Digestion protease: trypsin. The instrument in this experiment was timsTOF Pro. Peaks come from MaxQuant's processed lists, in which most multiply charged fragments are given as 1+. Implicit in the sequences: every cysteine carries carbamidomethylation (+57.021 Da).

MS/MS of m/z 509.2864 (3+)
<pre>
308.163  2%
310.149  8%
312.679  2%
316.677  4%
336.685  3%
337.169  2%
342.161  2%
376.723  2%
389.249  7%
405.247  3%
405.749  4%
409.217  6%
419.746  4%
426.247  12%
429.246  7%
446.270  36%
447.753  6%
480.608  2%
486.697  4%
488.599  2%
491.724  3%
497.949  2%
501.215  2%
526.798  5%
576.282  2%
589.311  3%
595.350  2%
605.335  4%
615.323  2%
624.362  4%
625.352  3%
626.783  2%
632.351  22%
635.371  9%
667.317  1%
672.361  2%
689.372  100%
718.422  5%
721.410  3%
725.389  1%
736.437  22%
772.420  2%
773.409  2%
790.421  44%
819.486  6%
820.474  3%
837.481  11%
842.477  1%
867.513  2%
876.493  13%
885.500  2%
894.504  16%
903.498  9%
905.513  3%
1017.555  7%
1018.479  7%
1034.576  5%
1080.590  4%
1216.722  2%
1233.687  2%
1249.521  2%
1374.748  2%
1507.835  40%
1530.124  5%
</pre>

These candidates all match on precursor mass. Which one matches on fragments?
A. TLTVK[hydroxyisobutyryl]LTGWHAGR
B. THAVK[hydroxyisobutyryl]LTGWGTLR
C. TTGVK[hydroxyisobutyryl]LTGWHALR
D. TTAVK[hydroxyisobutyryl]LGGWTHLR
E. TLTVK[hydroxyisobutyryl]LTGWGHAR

It's B: THAVK[hydroxyisobutyryl]LTGWGTLR.

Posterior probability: 90%
Identified fragments: 308.163 = y5-NH3++, 310.149 = b3, 316.677 = y5++, 389.249 = y3, 409.217 = b4, 429.246 = y4-NH3, 446.270 = y4, 447.753 = b8++, 605.335 = b5-H2O, 615.323 = y5-NH3, 632.351 = y5, 635.371 = y11-H2O++, 689.372 = y6, 718.422 = b6-H2O, 736.437 = b6, 772.420 = y7-H2O, 773.409 = y7-NH3, 790.421 = y7, 819.486 = b7-H2O, 837.481 = b7, 876.493 = b8-H2O, 885.500 = y8-H2O, 894.504 = b8, 903.498 = y8, 1080.590 = b9, 1216.722 = y10